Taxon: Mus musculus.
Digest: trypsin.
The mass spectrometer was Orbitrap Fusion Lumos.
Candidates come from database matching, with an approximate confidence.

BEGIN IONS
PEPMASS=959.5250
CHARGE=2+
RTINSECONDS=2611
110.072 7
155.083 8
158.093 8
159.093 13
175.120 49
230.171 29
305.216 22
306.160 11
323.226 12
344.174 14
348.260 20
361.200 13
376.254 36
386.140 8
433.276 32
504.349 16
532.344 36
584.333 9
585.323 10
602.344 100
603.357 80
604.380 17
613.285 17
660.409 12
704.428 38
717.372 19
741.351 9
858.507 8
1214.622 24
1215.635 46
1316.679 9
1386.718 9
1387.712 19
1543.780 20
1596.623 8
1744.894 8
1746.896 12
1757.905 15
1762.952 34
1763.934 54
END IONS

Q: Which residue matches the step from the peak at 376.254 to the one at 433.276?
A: The observed gap, 57.022, agrees with the residue mass of glycine (G), 57.021.

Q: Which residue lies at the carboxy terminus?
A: The residue is arginine (R).

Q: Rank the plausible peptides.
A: [TMTpro]-AGVATPGLTEDQLWR, 0.99

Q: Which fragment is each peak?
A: 602.344 [y4], 175.120 [y1], 704.428 [b5], 376.254 [b1], 532.344 [b3], 433.276 [b2], 1214.622 [y10], 305.216 [tag ion], 348.260 [a1], 717.372 [y5], 613.285 [int. PGLTED], 504.349 [a3], 344.174 [y2-NH3], 361.200 [y2], 159.093 [imm. W], 585.323 [y4-NH3], 584.333 [y4-H2O], 1386.718 [y12], 158.093 [y1-NH3], 155.083 [int. PG], 858.507 [b7]